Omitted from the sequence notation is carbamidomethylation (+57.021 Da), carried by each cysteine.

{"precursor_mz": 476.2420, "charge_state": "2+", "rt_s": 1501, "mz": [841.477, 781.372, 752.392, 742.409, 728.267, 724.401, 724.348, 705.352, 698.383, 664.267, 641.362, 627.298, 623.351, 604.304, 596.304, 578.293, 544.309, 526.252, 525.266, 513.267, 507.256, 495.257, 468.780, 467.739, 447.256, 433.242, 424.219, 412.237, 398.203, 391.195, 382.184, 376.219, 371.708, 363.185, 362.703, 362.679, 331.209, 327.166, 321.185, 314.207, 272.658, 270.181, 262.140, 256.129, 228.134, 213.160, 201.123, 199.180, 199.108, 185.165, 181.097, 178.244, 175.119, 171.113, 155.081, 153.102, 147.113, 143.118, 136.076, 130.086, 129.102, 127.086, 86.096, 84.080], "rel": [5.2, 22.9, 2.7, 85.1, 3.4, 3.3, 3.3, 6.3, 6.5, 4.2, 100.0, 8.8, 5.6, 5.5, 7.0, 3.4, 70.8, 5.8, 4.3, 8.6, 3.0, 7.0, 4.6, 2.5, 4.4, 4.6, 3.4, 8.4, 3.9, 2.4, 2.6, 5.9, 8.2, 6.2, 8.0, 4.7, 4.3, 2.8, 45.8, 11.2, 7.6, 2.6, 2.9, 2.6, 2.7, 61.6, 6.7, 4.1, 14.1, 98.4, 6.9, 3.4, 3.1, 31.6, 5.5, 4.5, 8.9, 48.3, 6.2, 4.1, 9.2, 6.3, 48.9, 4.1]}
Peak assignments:
147.113  y1 +K
262.140  y2 +D
363.185  y3 +T
526.252  y4 +Y
627.298  y5 +T
724.348  y6 +P
362.679  y6(2+)
781.372  y7 +G
171.113  b2 +GI
228.134  b3 +G
129.102  y1-H2O
130.086  y1-NH3
382.184  y7-H2O(2+)
153.102  b2-H2O
143.118  a2
256.129  internal GPT
84.080  imm. K-NH3
86.096  imm. L/I
136.076  imm. Y
Rank 1: GIGPTYTDK, near certain
Modified residues: none | Formula: C42H66N10O15 | Monoisotopic mass: 950.4709 Da | Share of listed intensity explained: 25% | Bond coverage: 7 of 8 | Source protein: Adenylosuccinate synthetase (purA, A0A2G8ICI1) | Location: 135-143 | Residues whose order the peaks leave open: G1-I2

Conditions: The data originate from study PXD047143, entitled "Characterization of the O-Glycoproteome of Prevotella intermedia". The sample was prepared from Prevotella intermedia ATCC 25611 = DSM 20706. Sample conditions: strain: ATCC 25611. The peptides come from proteins digested with trypsin. MS/MS acquired on Orbitrap Fusion Lumos.